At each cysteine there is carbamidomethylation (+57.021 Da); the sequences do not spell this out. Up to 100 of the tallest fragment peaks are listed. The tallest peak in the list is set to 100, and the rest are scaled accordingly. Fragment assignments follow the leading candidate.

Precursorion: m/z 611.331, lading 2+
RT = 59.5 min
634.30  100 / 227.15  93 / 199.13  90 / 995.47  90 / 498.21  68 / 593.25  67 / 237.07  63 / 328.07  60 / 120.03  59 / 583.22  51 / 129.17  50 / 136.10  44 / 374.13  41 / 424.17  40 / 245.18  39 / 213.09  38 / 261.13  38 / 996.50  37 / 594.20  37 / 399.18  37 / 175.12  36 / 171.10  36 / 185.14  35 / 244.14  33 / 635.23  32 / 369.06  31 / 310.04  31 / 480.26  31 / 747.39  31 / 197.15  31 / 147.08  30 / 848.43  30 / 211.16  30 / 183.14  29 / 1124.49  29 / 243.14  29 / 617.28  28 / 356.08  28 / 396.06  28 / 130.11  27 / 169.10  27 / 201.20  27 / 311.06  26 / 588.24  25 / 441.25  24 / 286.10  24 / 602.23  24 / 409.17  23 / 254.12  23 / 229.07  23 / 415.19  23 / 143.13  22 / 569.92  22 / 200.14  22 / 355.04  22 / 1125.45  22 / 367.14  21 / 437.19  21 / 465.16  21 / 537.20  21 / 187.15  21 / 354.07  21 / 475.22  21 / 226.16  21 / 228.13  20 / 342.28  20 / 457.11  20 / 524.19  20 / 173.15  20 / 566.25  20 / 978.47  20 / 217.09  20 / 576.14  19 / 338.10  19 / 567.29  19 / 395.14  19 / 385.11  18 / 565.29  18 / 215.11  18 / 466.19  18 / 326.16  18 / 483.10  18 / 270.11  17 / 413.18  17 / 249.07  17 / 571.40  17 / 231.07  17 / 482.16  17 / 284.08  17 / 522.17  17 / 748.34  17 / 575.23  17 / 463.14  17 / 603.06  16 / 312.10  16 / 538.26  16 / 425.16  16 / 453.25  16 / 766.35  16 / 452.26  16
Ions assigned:
  147.08 y1
  261.13 y2
  424.17 y3
  537.20 y4
  634.30 y5
  747.39 y6
  848.43 y7
  995.47 y8
  498.21 y8²⁺
  1124.49 y9
  227.15 b2
  374.13 b3
  475.22 b4
  588.24 b5
  243.14 y2-H2O
  617.28 y5-NH3
  978.47 y8-NH3
  356.08 b3-H2O
  457.11 b4-H2O
  199.13 a2
  602.23 p-H2O²⁺
  120.03 immonium F
  136.10 immonium Y
  635.23 y5 iso1
  748.34 y6 iso1
  996.50 y8 iso1
  1125.45 y9 iso1
Candidates, best first: {"PEFTLPLYNK": "confident, 99%"}
Calculated monoisotopic mass: 1220.6441 Da
Explained intensity: 38%
Backbone bonds with an ion: 9 of 9
Protein: Titin (TTN, Q8WZ42)
Observed mass: 1220.647 Da
Peptide ends: one end was not made by the enzyme
Residues whose order the peaks leave open: none

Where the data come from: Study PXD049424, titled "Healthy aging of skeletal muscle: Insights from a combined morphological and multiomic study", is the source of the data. Derived from Homo sapiens. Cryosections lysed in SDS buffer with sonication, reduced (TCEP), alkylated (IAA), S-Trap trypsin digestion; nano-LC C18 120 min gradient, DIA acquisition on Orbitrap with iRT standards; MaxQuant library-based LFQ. Sample details: material: skeletal muscle biopsy; clinical group: healthy (no neuromuscular disorder); extract: whole tissue protein lysate, tryptic digest. The digest was prepared with trypsin. Which instrument and fragmentation? Orbitrap Fusion Lumos and HCD. Low-resolution MS/MS; allow 0.5 m/z on fragment masses.